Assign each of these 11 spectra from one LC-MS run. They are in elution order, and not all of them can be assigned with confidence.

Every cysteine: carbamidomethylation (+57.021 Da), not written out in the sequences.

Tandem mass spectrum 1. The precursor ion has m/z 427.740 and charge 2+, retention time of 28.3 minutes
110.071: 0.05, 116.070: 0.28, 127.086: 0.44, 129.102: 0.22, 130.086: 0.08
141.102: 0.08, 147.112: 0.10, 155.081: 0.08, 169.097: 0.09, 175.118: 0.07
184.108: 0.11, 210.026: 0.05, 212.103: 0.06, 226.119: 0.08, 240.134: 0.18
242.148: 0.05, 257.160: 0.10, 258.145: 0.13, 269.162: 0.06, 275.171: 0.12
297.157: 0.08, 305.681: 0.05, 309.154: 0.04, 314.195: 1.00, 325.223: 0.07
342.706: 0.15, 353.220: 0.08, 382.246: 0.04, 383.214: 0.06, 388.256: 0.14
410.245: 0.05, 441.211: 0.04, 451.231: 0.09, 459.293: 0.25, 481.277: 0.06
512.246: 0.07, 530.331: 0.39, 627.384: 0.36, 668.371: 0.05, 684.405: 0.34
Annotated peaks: 116.070: y1 | 169.097: y2-H2O | 226.119: y3-H2O | 512.246: y7-H2O | 325.223: b3 | 668.371: b8 | 441.211: y6-H2O
Possible identities:
1. KVPAGASGAP - high

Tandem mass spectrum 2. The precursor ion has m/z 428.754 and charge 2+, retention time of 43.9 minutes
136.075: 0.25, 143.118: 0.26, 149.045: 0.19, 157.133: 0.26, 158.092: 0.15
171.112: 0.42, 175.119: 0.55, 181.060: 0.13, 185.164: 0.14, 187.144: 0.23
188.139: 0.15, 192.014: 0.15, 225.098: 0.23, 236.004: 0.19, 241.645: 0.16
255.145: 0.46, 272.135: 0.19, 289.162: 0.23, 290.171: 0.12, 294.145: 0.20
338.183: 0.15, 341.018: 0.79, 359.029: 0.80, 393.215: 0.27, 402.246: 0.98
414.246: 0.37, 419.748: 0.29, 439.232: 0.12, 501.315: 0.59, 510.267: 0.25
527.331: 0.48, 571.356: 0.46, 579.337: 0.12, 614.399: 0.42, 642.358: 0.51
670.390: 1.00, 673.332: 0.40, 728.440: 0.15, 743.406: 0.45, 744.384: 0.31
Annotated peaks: 402.246: y3 | 501.315: y4 | 175.119: y1 | 614.399: y5 | 419.748: precursor-H2O²⁺ | 289.162: y2 | 225.098: b2-H2O | 272.135: y2-NH3 | 158.092: y1-NH3 | 338.183: b3-H2O | 728.440: y6
Possible identities:
1. QNLVLNR - very high
Probably mixed in: ITDLAAPR, charge 2, m/z 428.75; its peaks: 414.246: y4 | 527.331: y5 | 642.358: y6 | 743.406: y7

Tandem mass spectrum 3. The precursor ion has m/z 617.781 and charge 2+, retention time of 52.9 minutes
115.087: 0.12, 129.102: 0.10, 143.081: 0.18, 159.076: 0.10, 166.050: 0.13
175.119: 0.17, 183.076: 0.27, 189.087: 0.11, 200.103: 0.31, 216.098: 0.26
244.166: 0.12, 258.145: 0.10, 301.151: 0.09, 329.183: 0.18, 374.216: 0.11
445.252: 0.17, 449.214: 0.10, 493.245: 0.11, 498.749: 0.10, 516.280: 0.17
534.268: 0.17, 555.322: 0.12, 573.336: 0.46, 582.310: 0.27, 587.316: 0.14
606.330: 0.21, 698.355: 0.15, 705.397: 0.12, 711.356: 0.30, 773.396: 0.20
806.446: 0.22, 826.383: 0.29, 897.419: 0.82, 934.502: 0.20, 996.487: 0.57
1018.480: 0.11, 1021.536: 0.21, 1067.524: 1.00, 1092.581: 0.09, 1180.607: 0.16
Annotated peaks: 773.396: y8 | 516.280: y6 | 587.316: y7 | 244.166: y2 | 189.087: a2 | 1018.480: y11 | 129.102: y1-H2O
Possible identities:
1. DTGGMWAGAGSPK - high
Probably mixed in: AQTGVTNIAVADEHAAQR, charge 3, m/z 617.98; its peaks: 175.119: y1 | 200.103: b2 | 301.151: b3 | 374.216: y3 | 445.252: y4 | 582.310: y5 | 711.356: y6 | 826.383: y7 | 897.419: y8 | 996.487: y9 | 1067.524: y10 | 1180.607: y11

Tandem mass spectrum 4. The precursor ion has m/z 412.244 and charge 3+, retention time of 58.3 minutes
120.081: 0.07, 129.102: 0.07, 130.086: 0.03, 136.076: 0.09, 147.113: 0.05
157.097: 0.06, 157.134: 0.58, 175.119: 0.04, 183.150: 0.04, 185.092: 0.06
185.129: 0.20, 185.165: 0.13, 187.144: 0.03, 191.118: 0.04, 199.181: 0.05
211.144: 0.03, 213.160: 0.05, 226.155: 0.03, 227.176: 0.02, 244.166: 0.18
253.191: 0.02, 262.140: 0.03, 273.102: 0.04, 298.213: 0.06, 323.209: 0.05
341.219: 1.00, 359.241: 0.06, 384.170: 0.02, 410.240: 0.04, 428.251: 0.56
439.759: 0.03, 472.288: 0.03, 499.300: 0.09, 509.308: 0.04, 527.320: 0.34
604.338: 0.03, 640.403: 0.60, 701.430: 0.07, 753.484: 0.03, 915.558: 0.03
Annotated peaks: 527.320: y10-H2O²⁺ | 136.076: imm Y | 499.300: y9-NH3²⁺ | 701.430: y6 | 129.102: y1-H2O | 147.113: y1 | 130.086: y1-NH3 | 915.558: y8
Possible identities:
1. YGVTLTVRPTK - high
2. YGVTLTVRTPK - very low
Probably mixed in: ALIVSPPK, charge 2, m/z 412.77; its peaks: 185.129: b2 | 244.166: y2 | 298.213: b3 | 341.219: y3 | 428.251: y4 | 640.403: y6 | 753.484: y7

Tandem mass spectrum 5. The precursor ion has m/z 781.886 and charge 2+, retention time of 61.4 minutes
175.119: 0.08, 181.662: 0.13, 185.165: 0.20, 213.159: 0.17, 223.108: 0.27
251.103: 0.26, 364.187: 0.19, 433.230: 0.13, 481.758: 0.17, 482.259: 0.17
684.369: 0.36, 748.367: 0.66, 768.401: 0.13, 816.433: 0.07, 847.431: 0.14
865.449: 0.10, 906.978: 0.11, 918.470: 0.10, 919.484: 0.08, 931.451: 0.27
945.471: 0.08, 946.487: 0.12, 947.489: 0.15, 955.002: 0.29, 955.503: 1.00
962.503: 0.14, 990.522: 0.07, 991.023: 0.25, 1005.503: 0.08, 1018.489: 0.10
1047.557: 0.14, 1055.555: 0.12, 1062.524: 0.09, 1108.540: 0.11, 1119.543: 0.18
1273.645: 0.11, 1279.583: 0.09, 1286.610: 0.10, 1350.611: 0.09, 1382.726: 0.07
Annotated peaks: 748.367: y6 | 684.369: y6-CH4SO | 185.165: a2 | 1119.543: y11 | 213.159: b2 | 847.431: y7 | 1286.610: y13-CH4SO | 918.470: y8 | 1350.611: y13 | 1279.583: y12 | 1062.524: y10 | 1005.503: y9 | 175.119: y1
Possible identities:
1. LVACGGSAVPESLM(ox)R - very high
Probably mixed in: SYLAPPTRPAPTEPPPSPSPQR, charge 3, m/z 781.74; its peaks: 251.103: b2 | 364.187: b3 | 768.401: y7 | 865.449: y8 | 962.503: y9

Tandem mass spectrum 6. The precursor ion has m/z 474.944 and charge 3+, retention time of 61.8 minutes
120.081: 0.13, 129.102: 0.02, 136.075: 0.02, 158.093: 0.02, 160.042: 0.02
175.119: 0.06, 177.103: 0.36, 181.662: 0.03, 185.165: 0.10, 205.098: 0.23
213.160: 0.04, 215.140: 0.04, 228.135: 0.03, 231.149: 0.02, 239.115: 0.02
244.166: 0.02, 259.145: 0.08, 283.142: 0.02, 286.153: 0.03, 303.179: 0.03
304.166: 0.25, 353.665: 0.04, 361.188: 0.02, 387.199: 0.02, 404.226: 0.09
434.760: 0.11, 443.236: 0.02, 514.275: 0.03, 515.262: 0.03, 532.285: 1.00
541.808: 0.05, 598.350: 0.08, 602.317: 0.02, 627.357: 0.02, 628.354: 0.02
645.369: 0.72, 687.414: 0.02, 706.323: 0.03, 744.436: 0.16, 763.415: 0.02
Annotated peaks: 434.760: y7²⁺ | 598.350: y10²⁺ | 175.119: y1 | 541.808: y9²⁺ | 303.179: y2 | 286.153: y2-NH3 | 228.135: b3 | 158.093: y1-NH3
Possible identities:
1. GAVLVDIRPQAQR - high
Probably mixed in: GFVLGATAGR, charge 2, m/z 474.77; its peaks: 205.098: b2 | 304.166: b3 | 404.226: y4 | 532.285: y6 | 645.369: y7 | 744.436: y8

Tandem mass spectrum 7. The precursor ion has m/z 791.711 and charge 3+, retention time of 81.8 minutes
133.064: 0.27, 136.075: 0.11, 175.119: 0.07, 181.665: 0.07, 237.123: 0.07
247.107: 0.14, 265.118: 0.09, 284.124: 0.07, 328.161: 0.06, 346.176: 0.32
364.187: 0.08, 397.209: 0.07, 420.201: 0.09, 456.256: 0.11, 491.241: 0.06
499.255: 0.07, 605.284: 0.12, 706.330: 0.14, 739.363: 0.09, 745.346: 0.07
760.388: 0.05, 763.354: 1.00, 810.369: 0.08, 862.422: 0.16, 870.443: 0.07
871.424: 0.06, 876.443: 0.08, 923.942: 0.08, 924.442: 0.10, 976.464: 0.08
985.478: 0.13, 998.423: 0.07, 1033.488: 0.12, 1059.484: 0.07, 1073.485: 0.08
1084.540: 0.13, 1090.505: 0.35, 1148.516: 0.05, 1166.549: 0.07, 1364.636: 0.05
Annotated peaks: 763.354: y8 | 1090.505: y12 | 346.176: b3-H2O | 862.422: y9 | 247.107: b2-H2O | 706.330: y7 | 605.284: y6 | 1033.488: y11 | 136.075: imm Y | 924.442: y20²⁺+i | 420.201: y4 | 265.118: b2 | 810.369: b7 | 364.187: b3 | 1073.485: y12-NH3 | 923.942: y20²⁺ | 976.464: y10 | 175.119: y1 | 745.346: y8-H2O | 237.123: a2 | 397.209: internal PGEL | 1166.549: b11-H2O | 284.124: internal PGE | 491.241: y5 | 328.161: internal VGGN
Possible identities:
1. YTVYPGELSSSVGGNVGTNAGGMR - very high

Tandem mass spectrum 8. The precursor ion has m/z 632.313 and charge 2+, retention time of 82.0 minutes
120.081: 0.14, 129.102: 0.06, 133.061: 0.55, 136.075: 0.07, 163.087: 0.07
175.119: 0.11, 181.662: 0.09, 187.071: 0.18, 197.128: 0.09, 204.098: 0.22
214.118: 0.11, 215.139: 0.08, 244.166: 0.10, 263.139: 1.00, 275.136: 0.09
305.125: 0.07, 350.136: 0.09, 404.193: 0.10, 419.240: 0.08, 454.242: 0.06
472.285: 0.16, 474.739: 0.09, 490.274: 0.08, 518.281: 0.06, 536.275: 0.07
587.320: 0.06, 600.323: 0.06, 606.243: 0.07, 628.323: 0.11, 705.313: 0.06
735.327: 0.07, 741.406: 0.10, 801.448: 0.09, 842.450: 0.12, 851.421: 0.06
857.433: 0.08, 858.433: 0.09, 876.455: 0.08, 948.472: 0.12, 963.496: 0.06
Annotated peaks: 175.119: y1 | 858.433: y8-H2O | 876.455: y8 | 963.496: y9
Possible identities:
1. NWSVMAATEVR - high

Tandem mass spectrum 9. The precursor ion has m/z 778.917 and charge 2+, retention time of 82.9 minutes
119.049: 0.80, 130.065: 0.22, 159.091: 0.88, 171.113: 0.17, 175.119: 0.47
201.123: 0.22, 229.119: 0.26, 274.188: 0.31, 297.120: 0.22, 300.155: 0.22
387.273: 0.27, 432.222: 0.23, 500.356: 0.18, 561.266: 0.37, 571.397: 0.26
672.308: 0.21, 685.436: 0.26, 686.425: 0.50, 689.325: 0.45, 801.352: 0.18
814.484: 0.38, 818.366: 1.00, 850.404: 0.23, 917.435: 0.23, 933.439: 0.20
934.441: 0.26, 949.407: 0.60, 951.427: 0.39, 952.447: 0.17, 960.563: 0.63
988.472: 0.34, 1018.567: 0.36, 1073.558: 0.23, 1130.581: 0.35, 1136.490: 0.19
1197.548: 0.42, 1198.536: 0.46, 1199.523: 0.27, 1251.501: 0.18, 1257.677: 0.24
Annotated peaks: 175.119: y1 | 1130.581: y11 | 229.119: b2 | 1073.558: y10 | 201.123: a2
Possible identities:
1. DLVVGPSTEIISGNR - high
Probably mixed in: IGEVHDGAATMDWMEQEQER, charge 3, m/z 778.00; its peaks: 171.113: b2 | 300.155: b3 | 432.222: y3 | 561.266: y4 | 689.325: y5 | 818.366: y6 | 850.404: b9 | 949.407: y7

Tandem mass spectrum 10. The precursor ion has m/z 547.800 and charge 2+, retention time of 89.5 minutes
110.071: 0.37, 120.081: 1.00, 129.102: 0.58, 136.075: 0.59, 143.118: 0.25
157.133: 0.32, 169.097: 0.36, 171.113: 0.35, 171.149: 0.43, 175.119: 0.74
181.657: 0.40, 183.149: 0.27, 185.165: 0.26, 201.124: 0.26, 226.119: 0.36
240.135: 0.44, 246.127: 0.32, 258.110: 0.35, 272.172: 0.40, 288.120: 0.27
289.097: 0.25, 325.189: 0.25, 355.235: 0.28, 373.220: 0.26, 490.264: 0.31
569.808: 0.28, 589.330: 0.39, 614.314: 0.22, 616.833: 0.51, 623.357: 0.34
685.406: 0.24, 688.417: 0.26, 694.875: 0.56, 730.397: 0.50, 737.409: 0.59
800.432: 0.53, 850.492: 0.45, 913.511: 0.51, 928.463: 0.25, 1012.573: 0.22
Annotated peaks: 120.081: imm F | 129.102: y1-H2O | 288.120: b3
Possible identities:
1. TGEIMIFVGK - low
Probably mixed in: VSAVAADIAGVGSTHINHLTPR, charge 4, m/z 547.30; its peaks: 175.119: y1 | 272.172: y2 | 373.220: y3 | 614.314: b7 | 737.409: y6 | 850.492: y7

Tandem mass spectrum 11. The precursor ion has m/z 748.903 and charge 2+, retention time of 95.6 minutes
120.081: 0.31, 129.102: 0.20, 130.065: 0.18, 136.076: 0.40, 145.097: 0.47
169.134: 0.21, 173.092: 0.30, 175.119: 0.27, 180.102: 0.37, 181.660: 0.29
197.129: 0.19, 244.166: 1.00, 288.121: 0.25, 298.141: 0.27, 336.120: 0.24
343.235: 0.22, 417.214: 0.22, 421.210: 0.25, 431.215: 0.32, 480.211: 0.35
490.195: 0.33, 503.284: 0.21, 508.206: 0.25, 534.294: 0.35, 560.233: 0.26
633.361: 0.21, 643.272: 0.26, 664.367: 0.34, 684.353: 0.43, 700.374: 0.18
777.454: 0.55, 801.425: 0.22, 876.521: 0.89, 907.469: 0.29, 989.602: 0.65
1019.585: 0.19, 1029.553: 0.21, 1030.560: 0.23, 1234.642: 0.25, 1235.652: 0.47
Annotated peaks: 244.166: y2 | 876.521: y8 | 989.602: y9 | 777.454: y7 | 145.097: a2 | 136.076: imm Y | 480.211: a5 | 664.367: y6 | 490.195: b5-H2O | 173.092: b2 | 288.121: b3 | 421.210: internal SAYV | 508.206: b5 | 336.120: internal DGY | 343.235: y3 | 169.134: internal VP-CO | 129.102: y1-H2O | 197.129: internal VP
Possible identities:
1. TADGYIVISAYVPK - very high

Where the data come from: The sample was sourced from Mycobacterium tuberculosis H37Rv. Digested with trypsin. The instrument used was Orbitrap Eclipse.